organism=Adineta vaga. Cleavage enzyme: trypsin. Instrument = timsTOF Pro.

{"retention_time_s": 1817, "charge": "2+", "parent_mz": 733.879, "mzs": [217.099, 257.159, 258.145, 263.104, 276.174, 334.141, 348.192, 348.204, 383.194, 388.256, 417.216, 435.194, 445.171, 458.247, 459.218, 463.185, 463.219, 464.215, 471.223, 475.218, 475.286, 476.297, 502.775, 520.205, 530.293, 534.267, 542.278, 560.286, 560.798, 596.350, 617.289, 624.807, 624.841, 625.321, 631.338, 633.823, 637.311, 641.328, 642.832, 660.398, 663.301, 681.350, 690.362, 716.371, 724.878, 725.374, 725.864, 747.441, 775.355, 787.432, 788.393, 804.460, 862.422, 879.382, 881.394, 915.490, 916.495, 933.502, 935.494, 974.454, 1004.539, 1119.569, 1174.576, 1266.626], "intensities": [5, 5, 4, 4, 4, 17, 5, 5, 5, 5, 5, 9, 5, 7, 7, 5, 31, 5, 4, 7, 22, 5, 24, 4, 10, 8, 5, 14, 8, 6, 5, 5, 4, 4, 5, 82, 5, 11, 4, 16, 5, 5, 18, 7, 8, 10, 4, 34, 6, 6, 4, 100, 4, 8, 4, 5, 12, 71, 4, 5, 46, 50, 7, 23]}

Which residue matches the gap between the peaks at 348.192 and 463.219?
Spacing 115.027 -> aspartate (D), residue mass 115.027.

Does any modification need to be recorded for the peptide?
Yes. Modification list: carbamidomethylation on K9.

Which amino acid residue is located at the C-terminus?
Lysine, K.

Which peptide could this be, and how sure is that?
{"SLFDAEGSK[+57.0215]SIQK": 0.90}

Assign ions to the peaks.
257.159	y2-H2O
258.145	y2-NH3
263.104	int FD
334.141	int FDA
348.192	b3
388.256	y3
458.247	y8-H2O^2+
459.218	int EGSK[+57.0215]
463.185	int FDAE
463.219	b4
475.286	y4
502.775	y9^2+
560.286	y10^2+
624.807	y11-H2O^2+
633.823	y11^2+
660.398	y5
663.301	b6
681.350	y12-H2O^2+
690.362	y12^2+
724.878	precursor-H2O^2+
725.374	precursor-NH3^2+
747.441	y6
787.432	y7-NH3
804.460	y7
915.490	y8-H2O
933.502	y8
974.454	b9-H2O
1004.539	y9
1119.569	y10
1174.576	b11-H2O
1266.626	y11

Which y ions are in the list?
y3, y4, y5, y6, y7, y8, y9, y10, y11 and y12.